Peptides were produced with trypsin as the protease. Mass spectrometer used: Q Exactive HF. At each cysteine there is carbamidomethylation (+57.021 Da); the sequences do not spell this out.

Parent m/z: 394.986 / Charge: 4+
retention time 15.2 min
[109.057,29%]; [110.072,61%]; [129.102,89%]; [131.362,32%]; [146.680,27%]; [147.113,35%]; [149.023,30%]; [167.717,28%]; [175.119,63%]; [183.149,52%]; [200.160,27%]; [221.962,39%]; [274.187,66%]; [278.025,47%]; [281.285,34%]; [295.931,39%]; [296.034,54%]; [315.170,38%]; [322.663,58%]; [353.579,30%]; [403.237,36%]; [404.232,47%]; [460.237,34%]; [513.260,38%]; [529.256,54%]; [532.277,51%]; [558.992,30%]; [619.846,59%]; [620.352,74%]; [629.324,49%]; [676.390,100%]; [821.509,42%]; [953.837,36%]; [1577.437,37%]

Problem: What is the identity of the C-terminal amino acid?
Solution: R, arginine.

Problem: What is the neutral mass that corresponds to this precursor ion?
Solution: In daltons, 1575.915, from (m/z − 1.00728) × 4.

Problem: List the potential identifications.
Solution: KPLVRPEKPEEVR, very high

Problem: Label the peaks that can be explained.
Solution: 175.119 is y1, 274.187 is y2, 403.237 is y3, 532.277 is y4, 629.324 is y5, 315.170 is y5^2, 619.846 is y10^2, 676.390 is y11^2, 620.352 is y10^2 iso1

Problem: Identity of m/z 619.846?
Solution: m/z 619.846: y10^2, the last 10 residues (VRPEKPEEVR), charge 2+.